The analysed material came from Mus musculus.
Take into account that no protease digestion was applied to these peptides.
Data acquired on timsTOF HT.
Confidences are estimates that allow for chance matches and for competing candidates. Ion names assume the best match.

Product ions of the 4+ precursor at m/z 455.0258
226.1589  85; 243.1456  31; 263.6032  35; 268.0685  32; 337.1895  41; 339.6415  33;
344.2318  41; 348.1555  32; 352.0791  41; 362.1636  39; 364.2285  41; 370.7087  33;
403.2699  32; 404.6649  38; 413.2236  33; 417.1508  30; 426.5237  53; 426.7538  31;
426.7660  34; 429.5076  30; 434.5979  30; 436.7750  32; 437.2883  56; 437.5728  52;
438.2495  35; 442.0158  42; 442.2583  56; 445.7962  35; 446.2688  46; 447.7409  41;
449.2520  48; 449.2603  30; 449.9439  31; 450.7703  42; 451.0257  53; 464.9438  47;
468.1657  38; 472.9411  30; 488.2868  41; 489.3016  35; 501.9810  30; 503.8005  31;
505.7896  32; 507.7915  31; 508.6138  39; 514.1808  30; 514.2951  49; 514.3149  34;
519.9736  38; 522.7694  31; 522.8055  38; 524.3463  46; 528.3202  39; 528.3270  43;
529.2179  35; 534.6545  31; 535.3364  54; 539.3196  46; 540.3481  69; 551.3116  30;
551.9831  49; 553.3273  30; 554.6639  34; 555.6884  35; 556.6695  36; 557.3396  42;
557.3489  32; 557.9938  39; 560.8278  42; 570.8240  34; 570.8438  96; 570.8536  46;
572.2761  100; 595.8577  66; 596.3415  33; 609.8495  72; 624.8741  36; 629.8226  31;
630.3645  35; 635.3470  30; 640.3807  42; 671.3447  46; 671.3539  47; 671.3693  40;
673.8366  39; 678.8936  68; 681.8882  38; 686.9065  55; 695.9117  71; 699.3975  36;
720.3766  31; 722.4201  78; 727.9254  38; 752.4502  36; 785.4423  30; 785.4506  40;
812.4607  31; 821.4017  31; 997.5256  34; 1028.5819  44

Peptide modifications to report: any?
No modification to report.

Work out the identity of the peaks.
b2 (243.15); y6++ (364.23); y7-NH3++ (413.22); precursor-NH3++++ (450.77); precursor-NH3++++ isotope (451.03); y13+++ (501.98); y9-NH3++ (505.79); y9++ (514.30); b14+++ (519.97); b5 (540.35); y5-H2O (553.33); y10++ (570.84); y11-H2O++ (630.36); y12-H2O++ (686.91); y12++ (695.91); b13-NH3++ (722.42); y13++ (752.45)

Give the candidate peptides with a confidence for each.
NKAILHLGKDRDVPKL
How sure: 0.98
Could also be: none close

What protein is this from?
Protein HTATIP2 (Htatip2, Q9Z2G9), residues 227 to 242.